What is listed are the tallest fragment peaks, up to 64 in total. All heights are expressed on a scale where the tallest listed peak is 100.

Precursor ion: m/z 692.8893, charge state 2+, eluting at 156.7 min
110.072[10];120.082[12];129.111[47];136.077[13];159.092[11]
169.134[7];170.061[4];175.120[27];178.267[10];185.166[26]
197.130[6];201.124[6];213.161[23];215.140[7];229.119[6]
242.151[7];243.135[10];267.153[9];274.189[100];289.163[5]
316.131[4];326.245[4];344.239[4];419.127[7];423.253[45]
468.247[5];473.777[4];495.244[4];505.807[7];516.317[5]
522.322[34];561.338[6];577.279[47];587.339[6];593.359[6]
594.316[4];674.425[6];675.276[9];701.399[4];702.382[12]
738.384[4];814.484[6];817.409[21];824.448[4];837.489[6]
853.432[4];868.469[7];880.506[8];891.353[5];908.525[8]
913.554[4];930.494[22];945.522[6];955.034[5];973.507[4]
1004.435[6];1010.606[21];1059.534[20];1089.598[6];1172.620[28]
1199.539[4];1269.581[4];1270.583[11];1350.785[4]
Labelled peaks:
- y1, 175.120
- y4, 516.317
- y6, 702.382
- y7, 817.409
- y8, 930.494
- y9, 1059.534
- y10, 1172.620
- b2, 213.161
- b3, 326.245
- a2, 185.166
Hits:
1. LVLELDGEIVER, confident
Modified residues: none; Formula: C61H105N15O21; Backbone bonds with an ion: 7 of 11; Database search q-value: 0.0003; From protein: NADH-quinone oxidoreductase subunit D 1 (nuoD1, Q2K9T1); Observed mass: 1383.764 Da; Order not shown by the fragments: L1-V2, G7-E8, I9-E11

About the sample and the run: Sample organism: Rhizobium etli CFN 42. Experimental condition: strain: CFN42; material: bacteroids from root nodules; setting: symbiosis with Phaseolus vulgaris; time: 18 days post-inoculation. Protease for the digest: trypsin. Acquisition details: instrument LTQ, fragmentation HCD.